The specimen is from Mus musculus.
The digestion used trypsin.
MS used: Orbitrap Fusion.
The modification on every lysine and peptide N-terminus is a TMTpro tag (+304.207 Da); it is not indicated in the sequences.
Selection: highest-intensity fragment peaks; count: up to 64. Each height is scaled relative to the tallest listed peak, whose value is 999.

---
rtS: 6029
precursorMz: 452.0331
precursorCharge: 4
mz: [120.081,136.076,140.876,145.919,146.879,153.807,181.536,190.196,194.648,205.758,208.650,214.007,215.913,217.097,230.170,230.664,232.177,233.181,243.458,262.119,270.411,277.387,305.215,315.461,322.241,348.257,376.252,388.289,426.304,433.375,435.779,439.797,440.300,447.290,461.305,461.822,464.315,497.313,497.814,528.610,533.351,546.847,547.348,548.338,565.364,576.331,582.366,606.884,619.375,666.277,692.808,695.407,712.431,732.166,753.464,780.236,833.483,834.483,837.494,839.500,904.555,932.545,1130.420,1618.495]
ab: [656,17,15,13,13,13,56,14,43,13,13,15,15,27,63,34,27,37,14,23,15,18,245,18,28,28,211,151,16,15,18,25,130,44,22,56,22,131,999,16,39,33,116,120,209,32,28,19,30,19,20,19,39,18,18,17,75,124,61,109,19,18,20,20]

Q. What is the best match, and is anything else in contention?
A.
1) AAKDVFNK, 0.99

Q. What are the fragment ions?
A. 565.364 is y2; 712.431 is y3; 376.252 is b1; 447.290 is b2; 440.300 is b3^2; 497.814 is b4^2; 547.348 is b5^2; 548.338 is y2-17; 695.407 is y3-17; 348.257 is a1; 262.119 is int FN; 619.375 is int AKD; 120.081 is immonium F; 305.215 is tag ion